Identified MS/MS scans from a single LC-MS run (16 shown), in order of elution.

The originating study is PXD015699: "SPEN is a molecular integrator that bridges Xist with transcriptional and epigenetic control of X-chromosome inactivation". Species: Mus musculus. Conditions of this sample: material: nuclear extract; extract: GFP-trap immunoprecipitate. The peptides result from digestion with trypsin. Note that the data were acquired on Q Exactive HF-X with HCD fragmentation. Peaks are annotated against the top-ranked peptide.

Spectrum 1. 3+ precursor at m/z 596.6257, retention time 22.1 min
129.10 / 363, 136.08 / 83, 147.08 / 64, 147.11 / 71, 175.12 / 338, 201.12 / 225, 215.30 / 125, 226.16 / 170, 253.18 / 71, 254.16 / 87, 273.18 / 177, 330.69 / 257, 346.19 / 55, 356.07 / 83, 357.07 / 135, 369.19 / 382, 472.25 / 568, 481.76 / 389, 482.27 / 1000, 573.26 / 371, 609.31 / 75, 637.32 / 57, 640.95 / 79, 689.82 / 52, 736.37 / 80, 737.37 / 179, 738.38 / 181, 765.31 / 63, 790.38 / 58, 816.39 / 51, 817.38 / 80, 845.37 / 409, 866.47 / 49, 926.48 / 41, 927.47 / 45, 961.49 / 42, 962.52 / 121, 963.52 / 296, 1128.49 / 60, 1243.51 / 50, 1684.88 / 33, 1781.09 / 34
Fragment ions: 472.25 [y_8++], 845.37 [b_8], 175.12 [y_1], 330.69 [y_5++], 273.18 [y_4++], 817.38 [a_8], 147.08 [a_2], 1128.49 [b_11], 1243.51 [b_12], 926.48 [y_8-NH3]
Likeliest peptide: SSQGREAEPGEDRTIR
Estimated probability: 0.90
Not ruled out: none
Mass error: -0.3 ppm; Intensity explained: 29%; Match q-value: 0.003

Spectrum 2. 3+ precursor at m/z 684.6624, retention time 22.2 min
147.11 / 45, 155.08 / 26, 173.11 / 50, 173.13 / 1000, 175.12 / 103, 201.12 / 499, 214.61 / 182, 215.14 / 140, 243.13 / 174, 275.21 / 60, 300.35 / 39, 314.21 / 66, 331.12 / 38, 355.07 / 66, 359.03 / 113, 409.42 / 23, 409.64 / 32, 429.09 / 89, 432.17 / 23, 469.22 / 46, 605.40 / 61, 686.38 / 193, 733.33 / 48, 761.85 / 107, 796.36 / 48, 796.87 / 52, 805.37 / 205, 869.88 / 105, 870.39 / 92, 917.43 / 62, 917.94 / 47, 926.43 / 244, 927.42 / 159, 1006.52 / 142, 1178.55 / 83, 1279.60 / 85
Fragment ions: 173.13 [a_2], 201.12 [b_2], 926.43 [y_18++], 805.37 [y_16++], 243.13 [internal-LE], 1006.52 [y_9], 215.14 [internal-LE-CO], 761.85 [y_15++], 869.88 [y_17++], 1279.60 [y_12], 1178.55 [y_11], 314.21 [b_3], 917.43 [y_18-H2O++], 605.40 [y_5], 275.21 [y_2], 796.87 [y_16-NH3++], 796.36 [y_16-H2O++], 733.33 [y_14++], 147.11 [y_1], 432.17 [internal-NDTT]
Likeliest peptide: TVLESGGETGDGDNDTTKKK
Estimated probability: 0.99
Not ruled out: none
Mass error: -0.0 ppm; Intensity explained: 71%; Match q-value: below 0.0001

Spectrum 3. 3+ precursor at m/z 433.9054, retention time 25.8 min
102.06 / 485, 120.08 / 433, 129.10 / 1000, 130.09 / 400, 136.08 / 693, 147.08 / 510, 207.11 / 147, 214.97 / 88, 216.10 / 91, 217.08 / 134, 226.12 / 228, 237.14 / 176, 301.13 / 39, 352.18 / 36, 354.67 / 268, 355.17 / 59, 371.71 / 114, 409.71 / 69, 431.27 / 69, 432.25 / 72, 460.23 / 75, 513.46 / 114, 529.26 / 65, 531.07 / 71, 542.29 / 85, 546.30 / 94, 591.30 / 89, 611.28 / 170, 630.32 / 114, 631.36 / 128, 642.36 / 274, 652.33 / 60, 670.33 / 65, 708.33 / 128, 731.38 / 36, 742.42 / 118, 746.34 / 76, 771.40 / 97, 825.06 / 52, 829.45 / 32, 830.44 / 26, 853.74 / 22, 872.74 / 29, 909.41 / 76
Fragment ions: 129.10 [y_1-H2O], 130.09 [y_1-NH3], 742.42 [y_6], 371.71 [y_6++], 546.30 [y_4], 431.27 [y_3], 829.45 [y_7]
Likeliest peptide: TAQGLSPVDQRK
Estimated probability: 0.90
Not ruled out: none
Mass error: +0.1 ppm; Intensity explained: 25%; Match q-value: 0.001

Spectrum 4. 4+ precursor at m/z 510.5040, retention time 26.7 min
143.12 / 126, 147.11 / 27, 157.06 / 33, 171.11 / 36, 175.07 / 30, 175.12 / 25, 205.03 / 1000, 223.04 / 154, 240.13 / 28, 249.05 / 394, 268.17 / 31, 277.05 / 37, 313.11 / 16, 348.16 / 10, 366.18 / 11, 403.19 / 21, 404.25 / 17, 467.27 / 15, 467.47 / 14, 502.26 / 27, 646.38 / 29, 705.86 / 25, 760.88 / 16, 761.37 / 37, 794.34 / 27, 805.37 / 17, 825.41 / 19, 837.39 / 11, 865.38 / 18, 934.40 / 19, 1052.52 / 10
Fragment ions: 143.12 [a_2], 761.37 [y_12-NH3++], 171.11 [b_2], 646.38 [y_5], 147.11 [y_1], 705.86 [y_11++], 825.41 [y_13-NH3++], 404.25 [y_3], 760.88 [y_12-H2O++], 1052.52 [y_8]
Likeliest peptide: AVDSQQTEKENYLEKEK
Estimated probability: 0.90
Not ruled out: none
Mass error: +0.7 ppm; Intensity explained: 15%; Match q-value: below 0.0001

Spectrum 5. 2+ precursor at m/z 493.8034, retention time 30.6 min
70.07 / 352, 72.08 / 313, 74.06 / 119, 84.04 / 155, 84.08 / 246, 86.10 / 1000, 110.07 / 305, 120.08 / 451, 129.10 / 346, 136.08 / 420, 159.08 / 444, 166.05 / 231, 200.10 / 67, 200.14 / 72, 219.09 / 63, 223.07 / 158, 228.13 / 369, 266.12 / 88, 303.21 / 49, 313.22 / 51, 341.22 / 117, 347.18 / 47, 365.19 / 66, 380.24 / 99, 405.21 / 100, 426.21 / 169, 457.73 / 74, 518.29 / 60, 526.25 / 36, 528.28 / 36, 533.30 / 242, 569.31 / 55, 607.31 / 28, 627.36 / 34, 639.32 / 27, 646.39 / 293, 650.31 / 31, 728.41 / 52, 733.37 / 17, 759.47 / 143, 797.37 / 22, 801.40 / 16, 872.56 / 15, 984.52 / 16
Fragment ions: 86.10 [Imm-L/I], 228.13 [b_3], 129.10 [y_1-H2O], 646.39 [y_5], 84.08 [Imm-K-NH3], 533.30 [y_4], 84.04 [Imm-E-H2O], 759.47 [y_6], 74.06 [Imm-T], 341.22 [b_4], 380.24 [y_6++], 200.14 [a_3], 313.22 [a_4], 303.21 [y_2], 872.56 [y_7]
Likeliest peptide: GGILITERK
Estimated probability: 0.99
Not ruled out: none
Mass error: +0.2 ppm; Intensity explained: 47%; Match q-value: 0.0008

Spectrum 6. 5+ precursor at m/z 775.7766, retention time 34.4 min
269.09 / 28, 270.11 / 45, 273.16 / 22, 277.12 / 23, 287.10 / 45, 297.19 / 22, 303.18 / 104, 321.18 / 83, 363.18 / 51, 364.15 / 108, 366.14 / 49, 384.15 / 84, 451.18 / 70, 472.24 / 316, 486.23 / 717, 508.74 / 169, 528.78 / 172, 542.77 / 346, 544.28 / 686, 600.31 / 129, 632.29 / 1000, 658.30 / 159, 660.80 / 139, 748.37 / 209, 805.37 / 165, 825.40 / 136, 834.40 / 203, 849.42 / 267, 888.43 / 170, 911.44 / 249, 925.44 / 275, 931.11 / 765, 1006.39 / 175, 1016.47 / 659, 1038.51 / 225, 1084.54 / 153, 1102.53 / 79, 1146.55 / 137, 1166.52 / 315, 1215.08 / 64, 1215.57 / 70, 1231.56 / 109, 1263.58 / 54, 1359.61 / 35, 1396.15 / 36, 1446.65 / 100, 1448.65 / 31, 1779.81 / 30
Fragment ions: 931.11 [y_26+++], 486.23 [b_9++], 1016.47 [y_9], 542.77 [b_10++], 1038.51 [y_19++], 834.40 [b_8], 508.74 [y_9++], 805.37 [y_7], 658.30 [y_6], 1084.54 [b_10], 1146.55 [y_21++], 1231.56 [y_11], 364.15 [b_3], 1446.65 [y_13], 321.18 [y_3], 451.18 [b_4], 1215.08 [y_22++], 363.18 [internal-PAGH], 1359.61 [y_12], 277.12 [internal-FE], 297.19 [internal-PAK]
Likeliest peptide: SFESKPSAHLPAGHHSEPAKPVHSQSQPNFSSYSSK
Estimated probability: 0.90
Not ruled out: none
Mass error: +0.2 ppm; Intensity explained: 47%; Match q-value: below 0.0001

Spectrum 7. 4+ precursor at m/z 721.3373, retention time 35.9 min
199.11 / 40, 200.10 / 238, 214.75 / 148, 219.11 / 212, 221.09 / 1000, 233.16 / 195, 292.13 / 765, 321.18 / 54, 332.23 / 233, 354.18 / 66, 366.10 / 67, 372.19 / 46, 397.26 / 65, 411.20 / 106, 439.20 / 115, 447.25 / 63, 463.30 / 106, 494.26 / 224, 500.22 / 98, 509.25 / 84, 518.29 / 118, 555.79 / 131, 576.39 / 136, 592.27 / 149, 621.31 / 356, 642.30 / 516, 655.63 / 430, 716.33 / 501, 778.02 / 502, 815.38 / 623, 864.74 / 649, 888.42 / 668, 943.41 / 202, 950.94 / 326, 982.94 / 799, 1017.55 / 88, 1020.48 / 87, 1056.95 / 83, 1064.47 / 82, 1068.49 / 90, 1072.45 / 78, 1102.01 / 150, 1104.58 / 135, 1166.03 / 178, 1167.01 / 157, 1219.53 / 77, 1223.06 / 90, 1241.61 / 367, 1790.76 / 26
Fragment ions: 221.09 [b_2], 292.13 [b_3], 815.38 [y_20+++], 332.23 [y_3], 1166.03 [y_19++], 1104.58 [y_10], 518.29 [y_5], 439.20 [b_4], 411.20 [a_4], 1017.55 [y_9], 447.25 [y_4], 372.19 [internal-ADGK]
Likeliest peptide: GYAFIEYEHERDMHSAYKHADGKK
Estimated probability: 0.90
Not ruled out: none
Mass error: -1.4 ppm; Intensity explained: 30%; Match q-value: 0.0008

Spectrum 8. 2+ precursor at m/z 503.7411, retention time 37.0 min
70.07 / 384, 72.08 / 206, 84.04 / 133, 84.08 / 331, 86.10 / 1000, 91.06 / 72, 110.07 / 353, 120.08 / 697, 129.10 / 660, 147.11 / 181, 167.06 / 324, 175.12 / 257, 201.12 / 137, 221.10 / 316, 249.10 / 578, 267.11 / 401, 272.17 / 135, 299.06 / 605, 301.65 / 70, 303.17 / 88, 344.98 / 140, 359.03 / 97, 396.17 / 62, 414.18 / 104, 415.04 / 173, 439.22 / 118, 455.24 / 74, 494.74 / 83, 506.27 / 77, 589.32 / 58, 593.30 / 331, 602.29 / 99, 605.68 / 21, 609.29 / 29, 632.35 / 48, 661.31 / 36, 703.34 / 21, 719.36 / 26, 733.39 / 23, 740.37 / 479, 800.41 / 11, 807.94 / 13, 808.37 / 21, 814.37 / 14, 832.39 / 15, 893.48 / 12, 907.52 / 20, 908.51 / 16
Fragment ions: 120.08 [Imm-F], 249.10 [b_2-H2O], 740.37 [y_6], 267.11 [b_2], 70.07 [Imm-P], 110.07 [Imm-H], 593.30 [y_5], 175.12 [y_1], 272.17 [y_2], 84.04 [Imm-E-H2O], 439.22 [y_7++], 414.18 [b_3], 494.74 [p-H2O++], 506.27 [y_4], 396.17 [b_3-H2O]
Likeliest peptide: EHFSFSPR
Estimated probability: 0.99
Not ruled out: none
Mass error: +0.8 ppm; Intensity explained: 46%; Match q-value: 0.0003

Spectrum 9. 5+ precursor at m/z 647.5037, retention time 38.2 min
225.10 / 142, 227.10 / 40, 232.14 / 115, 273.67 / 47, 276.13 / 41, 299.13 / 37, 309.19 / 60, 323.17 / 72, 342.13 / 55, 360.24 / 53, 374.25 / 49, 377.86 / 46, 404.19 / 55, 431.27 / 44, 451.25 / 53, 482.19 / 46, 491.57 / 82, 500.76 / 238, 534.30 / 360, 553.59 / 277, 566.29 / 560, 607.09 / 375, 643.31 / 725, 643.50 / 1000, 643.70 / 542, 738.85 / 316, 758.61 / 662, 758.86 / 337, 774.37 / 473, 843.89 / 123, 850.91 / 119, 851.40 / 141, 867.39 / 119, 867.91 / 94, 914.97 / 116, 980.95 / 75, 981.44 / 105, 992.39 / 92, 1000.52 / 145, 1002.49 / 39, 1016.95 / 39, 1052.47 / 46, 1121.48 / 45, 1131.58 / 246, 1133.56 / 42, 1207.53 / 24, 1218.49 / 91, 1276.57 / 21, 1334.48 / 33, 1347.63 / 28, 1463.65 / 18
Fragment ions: 566.29 [y_9++], 774.37 [y_13++], 534.30 [y_4], 738.85 [y_12++], 1131.58 [y_9], 225.10 [b_2], 843.89 [b_15++], 342.13 [internal-EPD], 451.25 [y_7-H2O++], 377.86 [y_9+++]
Likeliest peptide: HSAGEEGQRKESGFWAESEPDEQKPYVR
Estimated probability: 0.90
Not ruled out: none
Mass error: +0.4 ppm; Intensity explained: 27%; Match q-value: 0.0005

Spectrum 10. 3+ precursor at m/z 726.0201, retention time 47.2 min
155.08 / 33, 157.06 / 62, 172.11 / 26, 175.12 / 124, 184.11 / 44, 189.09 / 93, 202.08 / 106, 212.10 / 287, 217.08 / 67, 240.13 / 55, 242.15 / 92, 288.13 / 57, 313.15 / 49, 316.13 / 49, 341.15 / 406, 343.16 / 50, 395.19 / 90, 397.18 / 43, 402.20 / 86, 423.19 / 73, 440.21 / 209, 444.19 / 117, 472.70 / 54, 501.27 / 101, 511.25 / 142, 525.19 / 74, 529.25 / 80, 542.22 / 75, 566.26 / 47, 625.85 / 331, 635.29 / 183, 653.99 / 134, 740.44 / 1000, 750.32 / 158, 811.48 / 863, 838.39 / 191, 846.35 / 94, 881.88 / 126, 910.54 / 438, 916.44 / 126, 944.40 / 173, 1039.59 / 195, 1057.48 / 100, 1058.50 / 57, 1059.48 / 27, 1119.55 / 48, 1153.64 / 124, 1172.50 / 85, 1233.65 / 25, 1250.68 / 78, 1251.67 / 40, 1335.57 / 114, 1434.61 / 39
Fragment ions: 838.39 [y_15++], 635.29 [y_6], 944.40 [y_9], 750.32 [y_7], 653.99 [y_18+++], 916.44 [y_17++], 175.12 [y_1], 444.19 [y_8++], 1335.57 [y_12], 501.27 [b_5], 1057.48 [y_10], 189.09 [a_2], 402.20 [b_4], 1172.50 [y_11], 529.25 [y_10++], 217.08 [b_2], 472.70 [y_9++]
Likeliest peptide: SEKGVIQVYDLGHDGQGMSR
Estimated probability: 0.99
Not ruled out: none
Mass error: +0.3 ppm; Intensity explained: 26%; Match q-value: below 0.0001
Likely interfering peptide: SNPNEVAPALQGVR (2+, m/z 726.38): 202.08 [b_2], 542.22 [b_5], 740.44 [y_7], 811.48 [y_8], 910.54 [y_9], 1039.59 [y_10], 1153.64 [y_11], 1250.68 [y_12]

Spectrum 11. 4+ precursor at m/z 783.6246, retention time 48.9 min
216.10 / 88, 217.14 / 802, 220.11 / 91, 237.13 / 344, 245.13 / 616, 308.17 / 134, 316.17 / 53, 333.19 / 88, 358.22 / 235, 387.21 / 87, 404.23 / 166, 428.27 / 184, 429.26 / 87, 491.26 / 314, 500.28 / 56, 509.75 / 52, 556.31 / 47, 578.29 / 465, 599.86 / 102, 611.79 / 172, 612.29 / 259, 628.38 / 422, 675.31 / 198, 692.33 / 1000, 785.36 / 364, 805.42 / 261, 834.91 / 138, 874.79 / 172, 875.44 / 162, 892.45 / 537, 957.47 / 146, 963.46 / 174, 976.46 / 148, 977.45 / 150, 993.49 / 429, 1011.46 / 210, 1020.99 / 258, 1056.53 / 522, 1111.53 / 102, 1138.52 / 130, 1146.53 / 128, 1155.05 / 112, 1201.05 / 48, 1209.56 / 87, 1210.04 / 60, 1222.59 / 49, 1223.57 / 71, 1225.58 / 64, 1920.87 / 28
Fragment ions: 692.33 [y_7], 217.14 [a_2], 245.13 [b_2], 892.45 [y_9], 578.29 [y_6], 993.49 [y_10], 491.26 [y_5], 805.42 [y_8], 358.22 [b_3], 1011.46 [b_21-H2O++], 675.31 [y_7-NH3], 404.23 [y_4], 1155.05 [b_24-H2O++], 1111.53 [b_23-H2O++], 333.19 [y_3], 216.10 [internal-AGS], 429.26 [b_4]
Likeliest peptide: MLLAAGSAAAGNNHRDDDTASVTSLNSSATGR
Estimated probability: 0.90
Not ruled out: none
Mass error: -0.2 ppm; Intensity explained: 54%; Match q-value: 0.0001

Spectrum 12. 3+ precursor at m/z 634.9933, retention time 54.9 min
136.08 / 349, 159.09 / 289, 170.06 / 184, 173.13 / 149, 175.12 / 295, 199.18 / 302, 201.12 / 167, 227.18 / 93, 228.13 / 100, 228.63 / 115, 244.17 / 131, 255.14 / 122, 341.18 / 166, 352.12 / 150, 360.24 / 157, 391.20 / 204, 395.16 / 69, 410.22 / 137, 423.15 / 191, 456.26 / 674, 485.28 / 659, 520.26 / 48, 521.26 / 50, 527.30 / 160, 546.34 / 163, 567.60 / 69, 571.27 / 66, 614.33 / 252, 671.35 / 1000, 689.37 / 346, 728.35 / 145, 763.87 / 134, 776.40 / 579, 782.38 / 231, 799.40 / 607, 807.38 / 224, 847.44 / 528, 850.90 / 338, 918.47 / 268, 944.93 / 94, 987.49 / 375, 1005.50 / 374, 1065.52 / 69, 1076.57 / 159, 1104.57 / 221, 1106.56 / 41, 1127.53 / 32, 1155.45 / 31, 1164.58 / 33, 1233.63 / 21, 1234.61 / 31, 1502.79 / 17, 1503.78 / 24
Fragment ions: 671.35 [y_7], 456.26 [y_4], 799.40 [y_8], 987.49 [b_9-H2O], 1005.50 [b_9], 136.08 [Imm-Y], 175.12 [y_1], 918.47 [b_8], 614.33 [y_6], 782.38 [y_8-NH3], 1104.57 [b_10], 391.20 [y_8-H2O++], 527.30 [y_5], 1076.57 [a_10], 255.14 [y_2-NH3], 228.63 [y_4++], 228.13 [internal-VQ], 520.26 [y_11-NH3++]
Likeliest peptide: ADVERYIASVQGSAPSPR
Estimated probability: 0.99
Not ruled out: none
Mass error: -0.8 ppm; Intensity explained: 49%; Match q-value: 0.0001

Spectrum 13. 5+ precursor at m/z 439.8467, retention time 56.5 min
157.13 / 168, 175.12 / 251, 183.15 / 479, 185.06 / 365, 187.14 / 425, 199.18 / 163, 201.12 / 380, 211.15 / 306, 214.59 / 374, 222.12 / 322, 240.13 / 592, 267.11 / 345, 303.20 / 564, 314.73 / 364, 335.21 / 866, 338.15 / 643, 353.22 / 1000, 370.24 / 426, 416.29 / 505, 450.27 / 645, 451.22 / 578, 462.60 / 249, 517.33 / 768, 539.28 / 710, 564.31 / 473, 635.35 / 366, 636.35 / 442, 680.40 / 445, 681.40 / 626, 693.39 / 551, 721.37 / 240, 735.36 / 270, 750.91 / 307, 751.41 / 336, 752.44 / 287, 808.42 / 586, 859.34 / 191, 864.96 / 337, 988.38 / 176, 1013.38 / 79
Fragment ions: 353.22 [b_3-NH3], 539.28 [y_13+++], 450.27 [b_4-NH3], 240.13 [b_2-NH3], 808.42 [y_13++], 693.39 [y_11++], 370.24 [b_3], 187.14 [y_3++], 314.73 [y_5++], 864.96 [y_14++], 751.41 [y_12++ 13C], 750.91 [y_12++], 462.60 [y_11+++]
Likeliest peptide: QKLPLDDLDREDEVRLLK
Estimated probability: 0.90
Not ruled out: none
Mass error: +0.6 ppm; Intensity explained: 38%; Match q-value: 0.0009
Likely interfering peptide: EHALLAYTLGVK (3+, m/z 438.92): 267.11 [b_2], 303.20 [y_3], 338.15 [b_3], 416.29 [y_4], 517.33 [y_5], 564.31 [b_5], 635.35 [b_6], 680.40 [y_6]

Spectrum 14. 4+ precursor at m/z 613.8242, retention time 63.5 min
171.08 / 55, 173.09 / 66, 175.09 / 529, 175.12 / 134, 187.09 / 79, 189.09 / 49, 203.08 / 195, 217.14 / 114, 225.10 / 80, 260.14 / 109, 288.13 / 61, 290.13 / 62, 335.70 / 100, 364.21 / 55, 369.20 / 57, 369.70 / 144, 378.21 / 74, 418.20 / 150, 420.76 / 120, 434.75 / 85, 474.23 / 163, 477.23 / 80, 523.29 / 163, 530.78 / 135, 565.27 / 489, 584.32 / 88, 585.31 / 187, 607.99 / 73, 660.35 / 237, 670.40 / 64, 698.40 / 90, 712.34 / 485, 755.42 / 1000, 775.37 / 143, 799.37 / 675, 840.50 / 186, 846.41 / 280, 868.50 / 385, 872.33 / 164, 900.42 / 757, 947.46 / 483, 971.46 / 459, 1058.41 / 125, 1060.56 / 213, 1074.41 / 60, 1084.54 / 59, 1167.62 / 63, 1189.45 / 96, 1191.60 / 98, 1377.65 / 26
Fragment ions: 947.46 [y_7], 846.41 [y_6], 660.35 [b_18+++], 1060.56 [y_8], 585.31 [y_4-H2O], 474.23 [y_7++], 530.78 [y_8++], 175.12 [y_1], 584.32 [b_10++], 1167.62 [b_10]
Likeliest peptide: VVHDYRQGIVPAGLTENELWR
Estimated probability: 0.90
Not ruled out: none
Mass error: +0.7 ppm; Intensity explained: 20%; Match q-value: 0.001
Likely interfering peptide: TGRVGNLGLATSFFNER (3+, m/z 613.66): 418.20 [y_3], 565.27 [y_4], 698.40 [b_7], 712.34 [y_5], 755.42 [b_8], 799.37 [y_6], 868.50 [b_9], 900.42 [y_7], 971.46 [y_8], 1084.54 [y_9]

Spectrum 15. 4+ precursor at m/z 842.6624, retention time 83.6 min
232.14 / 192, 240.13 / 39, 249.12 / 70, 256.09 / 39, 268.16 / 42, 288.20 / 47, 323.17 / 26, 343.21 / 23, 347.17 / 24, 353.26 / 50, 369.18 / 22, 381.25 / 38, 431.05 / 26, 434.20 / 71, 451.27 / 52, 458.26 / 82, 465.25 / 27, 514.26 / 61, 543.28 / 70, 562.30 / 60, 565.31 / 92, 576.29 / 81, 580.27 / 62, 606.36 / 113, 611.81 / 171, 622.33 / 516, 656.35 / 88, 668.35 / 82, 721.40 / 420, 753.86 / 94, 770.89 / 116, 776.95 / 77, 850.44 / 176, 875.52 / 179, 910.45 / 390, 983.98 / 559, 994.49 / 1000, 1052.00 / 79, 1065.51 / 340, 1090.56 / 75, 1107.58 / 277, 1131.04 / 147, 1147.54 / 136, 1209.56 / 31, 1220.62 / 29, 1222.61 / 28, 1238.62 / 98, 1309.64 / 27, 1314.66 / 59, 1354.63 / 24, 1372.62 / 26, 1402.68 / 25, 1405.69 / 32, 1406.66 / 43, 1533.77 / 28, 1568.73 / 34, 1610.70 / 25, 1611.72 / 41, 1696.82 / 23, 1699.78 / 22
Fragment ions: 994.49 [y_9], 983.98 [b_17++], 622.33 [y_5], 721.40 [y_6], 910.45 [b_16++], 1065.51 [b_18++], 1107.58 [y_10], 850.44 [y_7], 1131.04 [b_19++], 1238.62 [y_11], 565.31 [y_4], 1090.56 [y_10-NH3], 434.20 [b_4], 249.12 [b_2], 562.30 [b_5], 451.27 [y_3], 288.20 [y_2], 1220.62 [y_11-H2O]
Likeliest peptide: TFGQKPVKFQLEDDGEFYMIGSEVGNYLR
Estimated probability: 0.99
Not ruled out: none
Mass error: -0.8 ppm; Intensity explained: 64%; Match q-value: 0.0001

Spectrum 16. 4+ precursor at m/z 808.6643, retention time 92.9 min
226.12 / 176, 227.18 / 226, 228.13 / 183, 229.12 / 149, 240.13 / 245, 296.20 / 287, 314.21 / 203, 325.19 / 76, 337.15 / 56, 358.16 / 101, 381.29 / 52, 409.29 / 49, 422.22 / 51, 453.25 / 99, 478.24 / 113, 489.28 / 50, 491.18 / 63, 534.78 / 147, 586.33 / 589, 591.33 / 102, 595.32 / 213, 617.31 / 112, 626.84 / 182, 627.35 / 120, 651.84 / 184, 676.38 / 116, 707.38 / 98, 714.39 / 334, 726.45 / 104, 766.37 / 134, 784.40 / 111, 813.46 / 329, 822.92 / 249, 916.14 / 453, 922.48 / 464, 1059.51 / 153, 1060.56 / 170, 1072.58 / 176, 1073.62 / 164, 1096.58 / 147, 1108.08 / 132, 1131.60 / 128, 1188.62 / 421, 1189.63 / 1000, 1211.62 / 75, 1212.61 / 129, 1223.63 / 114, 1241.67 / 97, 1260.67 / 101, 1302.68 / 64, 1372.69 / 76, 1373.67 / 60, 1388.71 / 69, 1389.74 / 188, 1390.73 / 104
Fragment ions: 922.48 [y_16++], 916.14 [y_24+++], 822.92 [y_14++], 651.84 [y_11++], 229.12 [b_2], 766.37 [y_13++], 1260.67 [y_22++], 358.16 [b_3], 1388.71 [b_12], 1302.68 [y_11]
Likeliest peptide: LDEKPETFESLVAKLNDAERELAEISER
Estimated probability: 0.90
Not ruled out: none
Mass error: -0.8 ppm; Intensity explained: 20%; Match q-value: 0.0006